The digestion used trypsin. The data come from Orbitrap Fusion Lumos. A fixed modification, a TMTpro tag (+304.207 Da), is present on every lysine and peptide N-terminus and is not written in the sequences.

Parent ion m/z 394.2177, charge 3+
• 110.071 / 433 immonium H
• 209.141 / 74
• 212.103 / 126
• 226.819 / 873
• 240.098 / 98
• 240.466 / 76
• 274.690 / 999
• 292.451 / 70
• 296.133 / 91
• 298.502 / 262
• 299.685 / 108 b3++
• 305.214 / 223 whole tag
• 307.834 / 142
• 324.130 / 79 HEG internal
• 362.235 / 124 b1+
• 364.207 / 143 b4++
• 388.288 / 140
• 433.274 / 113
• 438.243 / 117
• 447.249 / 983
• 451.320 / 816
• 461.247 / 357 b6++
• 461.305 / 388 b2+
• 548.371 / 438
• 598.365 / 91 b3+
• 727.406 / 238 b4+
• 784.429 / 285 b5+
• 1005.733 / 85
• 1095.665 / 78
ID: GVHEGHVAA 99%
Chemical formula: C45[13C]7H82N14[15N]2O15 | Calculated mass: 1179.6321 Da | Error: -0.7 ppm | Intensity explained: 31% | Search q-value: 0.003 | Measured neutral mass: 1179.631 Da | Stretches of unproven order: V7-A9